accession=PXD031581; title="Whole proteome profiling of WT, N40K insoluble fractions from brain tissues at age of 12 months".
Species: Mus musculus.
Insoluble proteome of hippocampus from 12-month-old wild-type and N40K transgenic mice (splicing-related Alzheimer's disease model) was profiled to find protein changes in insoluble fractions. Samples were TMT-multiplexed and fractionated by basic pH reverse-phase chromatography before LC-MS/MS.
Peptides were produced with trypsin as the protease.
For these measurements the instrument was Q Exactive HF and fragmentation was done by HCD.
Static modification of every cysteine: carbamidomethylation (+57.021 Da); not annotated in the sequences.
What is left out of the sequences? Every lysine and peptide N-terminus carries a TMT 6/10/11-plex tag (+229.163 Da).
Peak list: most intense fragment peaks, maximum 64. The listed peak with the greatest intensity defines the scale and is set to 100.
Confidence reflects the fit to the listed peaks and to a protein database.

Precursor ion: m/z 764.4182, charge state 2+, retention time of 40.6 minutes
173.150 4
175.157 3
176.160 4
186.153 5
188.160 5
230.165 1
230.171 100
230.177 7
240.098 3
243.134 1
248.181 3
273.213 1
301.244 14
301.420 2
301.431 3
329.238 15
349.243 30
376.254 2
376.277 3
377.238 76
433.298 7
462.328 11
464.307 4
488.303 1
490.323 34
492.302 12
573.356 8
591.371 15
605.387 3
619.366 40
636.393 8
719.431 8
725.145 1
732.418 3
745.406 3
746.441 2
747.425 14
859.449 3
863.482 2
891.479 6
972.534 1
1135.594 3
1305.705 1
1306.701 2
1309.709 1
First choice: VYLNGDGM[Oxidation]GK
Certainty: highly likely, 90%
Theoretical neutral mass: 1526.8169 Da
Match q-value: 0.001
From protein: TNF receptor-associated factor 3 (Traf3, Q60803)
Location: 457-466
Measured neutral mass: 1526.822 Da
Residues the ladder does not order: G5-D6, G7-M8
Peak labels: 230.171 -> tag ion, 329.238 -> b1, 301.244 -> a1, 492.302 -> b2, 719.431 -> b4, 573.356 -> y4-CH4SO, 433.298 -> y2, 891.479 -> b6, 464.307 -> a2, 376.277 -> y1, 605.387 -> b3, 745.406 -> y6-CH4SO, 1135.594 -> y9-CH4SO, 859.449 -> y7-CH4SO, 732.418 -> p-CH4SO++, 863.482 -> a6, 972.534 -> y8-CH4SO